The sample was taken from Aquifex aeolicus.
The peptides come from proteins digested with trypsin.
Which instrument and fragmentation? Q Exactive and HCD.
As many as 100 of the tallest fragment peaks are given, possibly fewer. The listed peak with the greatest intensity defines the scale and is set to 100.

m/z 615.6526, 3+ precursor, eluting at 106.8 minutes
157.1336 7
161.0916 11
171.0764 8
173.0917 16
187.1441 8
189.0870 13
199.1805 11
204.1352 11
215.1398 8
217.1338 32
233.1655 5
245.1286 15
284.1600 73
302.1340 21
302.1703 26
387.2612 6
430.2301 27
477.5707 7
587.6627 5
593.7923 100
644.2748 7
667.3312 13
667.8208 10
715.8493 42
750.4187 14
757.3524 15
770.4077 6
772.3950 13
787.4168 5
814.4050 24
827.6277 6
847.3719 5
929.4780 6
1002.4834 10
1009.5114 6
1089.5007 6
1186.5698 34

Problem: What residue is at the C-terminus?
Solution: It is lysine (K).

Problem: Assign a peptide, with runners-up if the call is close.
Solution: STLLPFPC[+57.0215]EEKIPEGK (prob. 0.99)

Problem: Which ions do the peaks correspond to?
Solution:
* 593.7923 = y10 2+
* 284.1600 = b3-H2O
* 715.8493 = y12 2+
* 1186.5698 = y10
* 217.1338 = int(PF-CO)
* 430.2301 = y4
* 302.1703 = b3
* 245.1286 = int(PF)
* 757.3524 = int(PC[+57.0215]EEKI)
* 667.3312 = y11 2+
* 772.3950 = y13 2+
* 189.0870 = b2
* 161.0916 = a2
* 204.1352 = y2
* 171.0764 = b2-H2O
* 187.1441 = int(TL-CO)
* 215.1398 = int(TL)
* 644.2748 = int(PC[+57.0215]EEK)
* 929.4780 = y8